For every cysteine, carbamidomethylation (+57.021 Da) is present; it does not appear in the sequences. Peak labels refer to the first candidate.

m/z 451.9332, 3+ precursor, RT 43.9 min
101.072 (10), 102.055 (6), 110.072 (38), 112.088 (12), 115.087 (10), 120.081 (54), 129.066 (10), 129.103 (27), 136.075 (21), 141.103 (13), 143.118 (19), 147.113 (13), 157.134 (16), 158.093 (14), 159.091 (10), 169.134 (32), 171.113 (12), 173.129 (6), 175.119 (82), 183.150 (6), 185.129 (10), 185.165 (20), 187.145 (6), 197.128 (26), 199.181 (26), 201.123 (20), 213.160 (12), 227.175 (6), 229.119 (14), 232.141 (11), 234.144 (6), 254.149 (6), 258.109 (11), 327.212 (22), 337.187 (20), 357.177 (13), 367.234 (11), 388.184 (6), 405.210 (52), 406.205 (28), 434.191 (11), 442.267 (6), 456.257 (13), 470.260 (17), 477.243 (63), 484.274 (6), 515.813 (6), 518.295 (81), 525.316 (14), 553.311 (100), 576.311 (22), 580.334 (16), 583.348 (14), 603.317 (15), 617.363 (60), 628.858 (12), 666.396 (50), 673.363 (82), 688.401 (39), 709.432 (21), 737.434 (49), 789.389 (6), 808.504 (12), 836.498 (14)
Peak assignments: y1 175.12 | y3 405.21 | y4 518.30 | y5 617.36 | y6 688.40 | b3 327.21 | b5 553.31 | b6 666.40 | b7 737.43 | b8 836.50 | y1-17 158.09 | y3-17 388.18 | a5 525.32 | a8 808.50 | imm(E) 102.06 | imm(R-17) 112.09
Plausible peptides:
  RGLPELAVITER 99%
Modified residues: none
Formula: C59H104N18O18
Monoisotopic mass: 1352.7776 Da
Precursor error: +0.1 ppm
Intensity explained: 42%
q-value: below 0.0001
From protein: Uncharacterized protein (FRAAL2220, Q0RNL7)
Position in protein: 29-40

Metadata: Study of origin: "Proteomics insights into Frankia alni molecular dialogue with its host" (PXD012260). Sample from Frankia alni ACN14a. Sample conditions: strain: ACN14a. Digestion was done with trypsin. Spectrometer: Q Exactive.